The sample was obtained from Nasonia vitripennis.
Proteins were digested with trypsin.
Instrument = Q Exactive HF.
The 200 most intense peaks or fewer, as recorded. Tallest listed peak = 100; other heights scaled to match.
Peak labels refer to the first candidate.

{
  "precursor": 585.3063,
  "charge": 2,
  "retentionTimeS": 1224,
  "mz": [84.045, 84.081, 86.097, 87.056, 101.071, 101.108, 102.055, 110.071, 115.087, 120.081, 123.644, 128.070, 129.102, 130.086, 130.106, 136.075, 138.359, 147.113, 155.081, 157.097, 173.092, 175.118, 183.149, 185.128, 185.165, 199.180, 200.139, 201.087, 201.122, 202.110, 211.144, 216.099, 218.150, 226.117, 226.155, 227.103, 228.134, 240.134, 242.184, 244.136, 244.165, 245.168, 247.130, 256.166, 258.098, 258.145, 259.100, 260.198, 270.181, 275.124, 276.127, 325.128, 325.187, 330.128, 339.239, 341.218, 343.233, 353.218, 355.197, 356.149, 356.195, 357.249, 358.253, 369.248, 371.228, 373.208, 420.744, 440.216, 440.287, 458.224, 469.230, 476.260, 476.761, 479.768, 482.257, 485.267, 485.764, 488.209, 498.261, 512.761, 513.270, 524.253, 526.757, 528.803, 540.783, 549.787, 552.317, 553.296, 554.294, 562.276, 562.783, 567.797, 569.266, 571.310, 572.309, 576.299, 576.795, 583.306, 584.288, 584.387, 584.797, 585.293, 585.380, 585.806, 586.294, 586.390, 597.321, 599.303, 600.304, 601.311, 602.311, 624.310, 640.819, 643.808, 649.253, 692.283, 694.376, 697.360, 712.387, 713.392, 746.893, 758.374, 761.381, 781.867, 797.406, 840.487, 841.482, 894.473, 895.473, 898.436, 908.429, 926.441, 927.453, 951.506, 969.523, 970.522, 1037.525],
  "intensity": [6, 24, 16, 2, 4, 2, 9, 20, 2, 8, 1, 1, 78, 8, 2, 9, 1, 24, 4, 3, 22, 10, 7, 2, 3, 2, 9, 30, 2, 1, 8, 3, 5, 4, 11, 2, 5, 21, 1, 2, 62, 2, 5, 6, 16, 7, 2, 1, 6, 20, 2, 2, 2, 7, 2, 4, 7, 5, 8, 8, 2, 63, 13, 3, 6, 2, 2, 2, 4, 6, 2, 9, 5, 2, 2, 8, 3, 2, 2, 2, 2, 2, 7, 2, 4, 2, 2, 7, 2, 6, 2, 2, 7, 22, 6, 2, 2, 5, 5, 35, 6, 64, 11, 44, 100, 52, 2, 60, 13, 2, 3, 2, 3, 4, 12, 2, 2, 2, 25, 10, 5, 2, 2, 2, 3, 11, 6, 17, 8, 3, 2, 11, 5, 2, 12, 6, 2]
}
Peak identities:
y1 +K: 147.113
y2 +P: 244.165
y3 +E: 373.208
y5 +PE: 599.303
y6 +L: 712.387
y7 +K: 840.487
y7++: 420.744
y8 +E: 969.523
y8++: 485.267
y9++ +E: 549.787
b2 +AE: 201.087
b3 +E: 330.128
b4 +K: 458.224
b5 +L: 571.310
b7 +PE: 797.406
b8 +E: 926.441
y1-H2O: 129.102
y1-NH3: 130.086
y2-H2O: 226.155
y3-H2O: 355.197
y6-H2O: 694.376
y8-H2O: 951.506
y8-H2O++: 476.260
y9-H2O++: 540.783
b4-H2O: 440.216
b5-H2O: 553.296
b8-H2O: 908.429
a2: 173.092
prec-H2O++: 576.299
int(LP-CO): 183.149
int(LP): 211.144
int(PE): 227.103
int(EK-H2O): 240.134
int(KL): 242.184
int(EK): 258.145
int(KLP): 339.239
int(EKL-H2O): 353.218
int(EKL): 371.228
int(LPEE): 469.230
immonium E-H2O: 84.045
immonium K-NH3: 84.081
immonium L/I: 86.097
immonium K: 101.108
immonium E: 102.055
y1-H2O iso1: 130.106
y2 iso1: 245.168
y8-H2O++ iso1: 476.761
y8++ iso1: 485.764
b5 iso1: 572.309
prec-H2O++ iso1: 576.795
y5 iso1: 600.304
y5 iso2: 601.311
y6 iso1: 713.392
b8 iso1: 927.453
y8 iso1: 970.522
Peptide: AEEKLPEEPK
Est. probability: 0.99
Mods: none | Calculated mass: 1168.5976 Da | Explained intensity: 47% | From protein: Uncharacterized protein (A0A7M7IMA8) | Protein's organism: Nasonia vitripennis | Order not fixed by the main ion series: P6-E7